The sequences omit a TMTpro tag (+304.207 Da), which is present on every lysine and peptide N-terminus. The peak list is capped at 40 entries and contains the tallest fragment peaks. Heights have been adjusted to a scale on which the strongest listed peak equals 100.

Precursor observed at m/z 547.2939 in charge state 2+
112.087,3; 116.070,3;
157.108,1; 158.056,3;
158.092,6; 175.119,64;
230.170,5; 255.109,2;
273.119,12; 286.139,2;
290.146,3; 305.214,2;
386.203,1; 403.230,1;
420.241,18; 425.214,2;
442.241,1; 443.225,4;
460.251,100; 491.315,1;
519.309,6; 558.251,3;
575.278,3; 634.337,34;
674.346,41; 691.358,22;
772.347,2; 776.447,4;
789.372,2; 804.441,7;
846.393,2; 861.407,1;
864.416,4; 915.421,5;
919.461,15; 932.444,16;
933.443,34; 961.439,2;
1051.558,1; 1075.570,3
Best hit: DVDGLDR
ID confidence: 0.99
Elemental formula: C39[13C]7H77N11[15N]2O17
Precursor mass error: -0.3 ppm
Intensity explained: 80%
Backbone bonds with an ion: 6 of 6
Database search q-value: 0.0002
Protein: Catenin alpha-1 (Ctnna1, P26231)
Protein's organism: Mus musculus
Peaks accounted for: 112.087 [imm R-NH3] | 157.108 [y1-H2O] | 158.092 [y1-NH3] | 175.119 [y1] | 273.119 [y2-NH3] | 286.139 [internal-DGL] | 290.146 [y2] | 305.214 [intact tag] | 386.203 [y3-NH3] | 403.230 [y3] | 420.241 [b1] | 442.241 [y4-H2O] | 443.225 [y4-NH3] | 460.251 [y4] | 491.315 [a2] | 519.309 [b2] | 558.251 [y5-NH3] | 575.278 [y5] | 634.337 [b3] | 674.346 [y6] | 691.358 [b4] | 776.447 [a5] | 804.441 [b5] | 919.461 [b6]

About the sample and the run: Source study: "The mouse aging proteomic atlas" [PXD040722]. In terms of species, the sample is from Mus musculus. The sample: strain: C57BL/6J; genotype: wild type; mixed in run: ages 6, 15, 24 and 30 months. For digestion, trypsin was used. Spectrometer: Orbitrap Fusion Lumos.